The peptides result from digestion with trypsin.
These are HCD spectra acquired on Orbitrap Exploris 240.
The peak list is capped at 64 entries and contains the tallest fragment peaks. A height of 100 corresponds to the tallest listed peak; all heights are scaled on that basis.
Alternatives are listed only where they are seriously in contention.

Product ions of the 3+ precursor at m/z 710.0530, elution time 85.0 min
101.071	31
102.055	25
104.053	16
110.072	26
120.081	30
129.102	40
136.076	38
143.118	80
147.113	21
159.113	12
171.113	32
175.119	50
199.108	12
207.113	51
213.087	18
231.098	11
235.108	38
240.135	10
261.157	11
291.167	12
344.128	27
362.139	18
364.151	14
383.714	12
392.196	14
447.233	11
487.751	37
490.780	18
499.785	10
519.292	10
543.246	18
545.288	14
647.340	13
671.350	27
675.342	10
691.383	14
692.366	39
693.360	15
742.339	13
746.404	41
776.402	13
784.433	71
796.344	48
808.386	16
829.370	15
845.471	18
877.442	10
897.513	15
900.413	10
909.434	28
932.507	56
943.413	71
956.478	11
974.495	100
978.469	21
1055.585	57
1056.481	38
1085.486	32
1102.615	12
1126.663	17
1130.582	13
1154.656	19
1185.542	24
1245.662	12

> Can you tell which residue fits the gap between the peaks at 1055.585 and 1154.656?
The difference is 99.071, which corresponds to valine (V), residue mass 99.068.

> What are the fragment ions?
110.072 -> immonium H, 129.102 -> y1-H2O, 136.076 -> immonium Y, 147.113 -> y1, 383.714 -> b7-H2O++, 447.233 -> y3, 487.751 -> y8++, 490.780 -> b9-H2O++, 499.785 -> b9++, 519.292 -> b10-H2O++, 671.350 -> b6, 675.342 -> y5, 776.402 -> y6, 784.433 -> b7, 877.442 -> y7, 897.513 -> b8, 956.478 -> y8-H2O, 974.495 -> y8, 1055.585 -> b10, 1126.663 -> a11, 1130.582 -> y10, 1154.656 -> b11

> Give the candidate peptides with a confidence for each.
RALNDTIITGVPTTIN[+0.9840]YHK
How sure: probable, 95%